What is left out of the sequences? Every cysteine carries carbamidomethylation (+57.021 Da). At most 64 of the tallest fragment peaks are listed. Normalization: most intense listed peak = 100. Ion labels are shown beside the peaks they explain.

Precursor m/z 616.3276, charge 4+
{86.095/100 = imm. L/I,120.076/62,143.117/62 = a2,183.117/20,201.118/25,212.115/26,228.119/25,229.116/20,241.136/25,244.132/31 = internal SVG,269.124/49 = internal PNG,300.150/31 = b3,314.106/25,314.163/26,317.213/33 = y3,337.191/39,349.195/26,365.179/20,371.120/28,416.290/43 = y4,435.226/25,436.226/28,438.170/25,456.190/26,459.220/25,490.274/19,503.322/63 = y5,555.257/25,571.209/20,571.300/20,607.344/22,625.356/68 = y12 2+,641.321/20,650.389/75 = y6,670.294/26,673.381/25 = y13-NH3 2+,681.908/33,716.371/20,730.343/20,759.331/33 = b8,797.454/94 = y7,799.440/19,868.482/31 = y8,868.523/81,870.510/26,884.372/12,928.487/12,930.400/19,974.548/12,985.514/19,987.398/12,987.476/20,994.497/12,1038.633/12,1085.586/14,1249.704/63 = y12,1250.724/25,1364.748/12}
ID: GIEAGSEDIDILPNGLAFFSVGLK (fairly confident)
PTMs: none
Chemical formula: C112H176N26O36
Calculated mass: 2461.2741 Da
Precursor mass error: +2.9 ppm
Matched intensity: 44%
Cleavages seen: 9 of 23
Source protein: Serum paraoxonase/arylesterase 2 (PON2, Q15165)
Location: 47-70
Species: Homo sapiens
Neutral mass: 2461.281 Da
Residues whose order the peaks leave open: G1-E3, A4-D8, I9-L12, P13-L16, G22-K24

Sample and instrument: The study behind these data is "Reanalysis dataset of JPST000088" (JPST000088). Material from Homo sapiens was analysed. Digestion was done with trypsin. Instrument for these spectra: TripleTOF 5600.